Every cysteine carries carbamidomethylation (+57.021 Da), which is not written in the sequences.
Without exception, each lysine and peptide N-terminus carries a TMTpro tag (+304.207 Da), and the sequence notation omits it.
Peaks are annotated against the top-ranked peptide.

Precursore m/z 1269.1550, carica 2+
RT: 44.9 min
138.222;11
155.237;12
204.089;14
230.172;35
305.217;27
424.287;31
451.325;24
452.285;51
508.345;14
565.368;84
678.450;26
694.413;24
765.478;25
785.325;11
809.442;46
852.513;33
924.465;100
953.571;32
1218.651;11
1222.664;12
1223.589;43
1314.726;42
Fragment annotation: 451.325 y1 | 508.345 y2 | 678.450 y4 | 765.478 y5 | 852.513 y6 | 953.571 y7 | 1314.726 y10 | 452.285 b1 | 565.368 b2 | 694.413 b3 | 809.442 b4 | 924.465 b5 | 1223.589 b8 | 424.287 a1 | 305.217 tag ion
Top hit: FLEDDPSDPTYTSSLGGK
How sure: confident, 99%
Precursor mass error: +4.9 ppm
Intensity explained: 85%
Cleavages seen: 12 of 17
Protein: Ephrin type-B receptor 3 (Ephb3, P54754)
Residues: 777-794
Stretches of unproven order: P6-D8, P9-Y11, L15-G16

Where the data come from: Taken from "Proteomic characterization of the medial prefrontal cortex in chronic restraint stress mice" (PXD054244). Taxon: Mus musculus. Sample conditions: material: medial prefrontal cortex. The proteins underwent trypsin digestion. MS used: Orbitrap Fusion Lumos.